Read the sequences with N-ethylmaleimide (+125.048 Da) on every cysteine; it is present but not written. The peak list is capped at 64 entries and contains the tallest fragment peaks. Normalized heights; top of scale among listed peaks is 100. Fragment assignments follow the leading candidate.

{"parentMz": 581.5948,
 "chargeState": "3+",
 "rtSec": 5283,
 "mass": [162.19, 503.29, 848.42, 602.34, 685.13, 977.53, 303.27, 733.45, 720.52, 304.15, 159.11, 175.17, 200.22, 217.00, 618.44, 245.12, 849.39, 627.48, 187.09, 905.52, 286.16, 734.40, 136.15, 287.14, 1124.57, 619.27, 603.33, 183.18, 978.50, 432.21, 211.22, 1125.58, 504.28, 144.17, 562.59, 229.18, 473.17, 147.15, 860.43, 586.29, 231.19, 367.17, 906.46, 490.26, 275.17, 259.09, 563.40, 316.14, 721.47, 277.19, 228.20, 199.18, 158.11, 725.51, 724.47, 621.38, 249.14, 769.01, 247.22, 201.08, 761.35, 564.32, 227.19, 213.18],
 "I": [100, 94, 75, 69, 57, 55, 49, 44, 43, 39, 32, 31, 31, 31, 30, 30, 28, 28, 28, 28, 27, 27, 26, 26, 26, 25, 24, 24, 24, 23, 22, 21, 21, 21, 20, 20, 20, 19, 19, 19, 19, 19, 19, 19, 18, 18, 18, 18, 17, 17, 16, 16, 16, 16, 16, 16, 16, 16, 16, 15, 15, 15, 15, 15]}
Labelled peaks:
y1-NH3	158.11
a1	162.19
y1	175.17
b2-H2O or y2-NH3	286.16
y2	303.27
y3	432.21
b4-NH3	473.17
b4	490.26
y4	503.29
y4 isotope	504.28
y5	602.34
y5 isotope	603.33
y10-H2O++	618.44
y10++	627.48
y11++	685.13
y12++	720.52
y6	733.45
y6 isotope	734.40
y7	848.42
y7 isotope	849.39
y8	977.53
y8 isotope	978.50
y9	1124.57
y9 isotope	1125.58
Top hit: [Acetyl]-FNADEFEDMVAEKR
Confidence: 75%
Also possible: none

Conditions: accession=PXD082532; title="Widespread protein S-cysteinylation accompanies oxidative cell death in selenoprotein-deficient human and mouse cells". The study covers Homo sapiens and Mus musculus. Sample conditions: extract: in-gel tryptic digest. Peptides were generated by digestion with trypsin. Mass spectrometer Orbitrap Fusion Lumos, fragmentation HCD. Fragment m/z values are accurate only to about 0.5.